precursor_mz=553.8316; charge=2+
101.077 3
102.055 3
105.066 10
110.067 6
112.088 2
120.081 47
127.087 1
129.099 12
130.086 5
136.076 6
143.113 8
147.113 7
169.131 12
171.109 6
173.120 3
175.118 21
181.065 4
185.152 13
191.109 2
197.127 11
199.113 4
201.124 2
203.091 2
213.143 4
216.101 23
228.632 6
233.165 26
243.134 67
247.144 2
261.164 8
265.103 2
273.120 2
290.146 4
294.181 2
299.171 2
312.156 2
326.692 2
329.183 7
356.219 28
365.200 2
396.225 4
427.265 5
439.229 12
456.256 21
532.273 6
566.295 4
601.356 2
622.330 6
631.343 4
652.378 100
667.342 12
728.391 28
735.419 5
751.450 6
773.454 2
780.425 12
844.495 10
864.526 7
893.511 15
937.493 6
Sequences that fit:
- LELVPVPPSR - 99%
Modified residues: none
Chemical formula: C51H87N13O14
Calculated mass: 1105.6495 Da
Precursor error: -0.8 ppm
Matched intensity: 44%
Protein match: Scinderin (SCIN, Q5ZIV9)
Observed mass: 1105.649 Da
Peak labels:
101.077 3 unknown
102.055 3 E immonium
105.066 10 unknown
110.067 6 unknown
112.088 2 R-NH3 immonium
120.081 47 unknown
127.087 1 unknown
129.099 12 unknown
130.086 5 unknown
136.076 6 unknown
143.113 8 unknown
147.113 7 unknown
169.131 12 unknown
171.109 6 unknown
173.120 3 unknown
175.118 21 y1+
181.065 4 unknown
185.152 13 unknown
191.109 2 unknown
197.127 11 int(VP)
199.113 4 unknown
201.124 2 unknown
203.091 2 unknown
213.143 4 unknown
216.101 23 unknown
228.632 6 unknown
233.165 26 unknown
243.134 67 b2+
247.144 2 unknown
261.164 8 unknown
265.103 2 unknown
273.120 2 unknown
290.146 4 unknown
294.181 2 int(PVP)
299.171 2 unknown
312.156 2 unknown
326.692 2 y6++
329.183 7 unknown
356.219 28 b3+
365.200 2 unknown
396.225 4 unknown
427.265 5 unknown
439.229 12 y4-NH3+
456.256 21 y4+
532.273 6 unknown
566.295 4 unknown
601.356 2 unknown
622.330 6 unknown
631.343 4 unknown
652.378 100 y6+
667.342 12 unknown
728.391 28 unknown
735.419 5 unknown
751.450 6 y7+
773.454 2 unknown
780.425 12 unknown
844.495 10 unknown
864.526 7 y8+
893.511 15 unknown
937.493 6 unknown

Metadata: Origin (species): Gallus gallus. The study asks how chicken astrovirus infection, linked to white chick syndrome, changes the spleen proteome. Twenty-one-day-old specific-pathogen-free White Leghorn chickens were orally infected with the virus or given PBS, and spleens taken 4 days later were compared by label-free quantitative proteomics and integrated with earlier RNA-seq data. Digested with trypsin. Mass spectrometer used: Q Exactive.